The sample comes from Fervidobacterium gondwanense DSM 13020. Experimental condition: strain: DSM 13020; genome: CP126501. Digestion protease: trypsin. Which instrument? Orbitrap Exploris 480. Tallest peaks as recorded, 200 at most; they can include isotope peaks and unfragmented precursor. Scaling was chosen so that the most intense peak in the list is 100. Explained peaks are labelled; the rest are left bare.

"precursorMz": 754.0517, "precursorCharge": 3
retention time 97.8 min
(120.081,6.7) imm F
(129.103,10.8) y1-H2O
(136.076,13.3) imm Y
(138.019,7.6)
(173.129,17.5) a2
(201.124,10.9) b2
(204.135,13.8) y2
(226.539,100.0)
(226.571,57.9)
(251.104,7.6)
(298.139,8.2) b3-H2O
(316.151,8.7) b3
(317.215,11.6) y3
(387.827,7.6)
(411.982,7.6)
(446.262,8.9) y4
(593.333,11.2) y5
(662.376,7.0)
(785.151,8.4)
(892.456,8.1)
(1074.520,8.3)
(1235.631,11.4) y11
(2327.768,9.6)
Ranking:
1. LSDYSIFAKEDVDAIFELGK, fairly high, 90%
Mods: none | Elemental formula: C104H158N22O34 | Calculated mass: 2259.1311 Da | Precursor error: +1.0 ppm | Matched intensity: 37% | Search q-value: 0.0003 | Source protein: Trehalose synthase (ADP-glucose) (SAMN02745226_00050, A0A1M7RRU2) | Residues: 10-29 | Protein's organism: Fervidobacterium gondwanense | Measured neutral mass: 2259.133 Da | Order not shown by the fragments: L1-S2, Y4-K9, E10-I15, G19-K20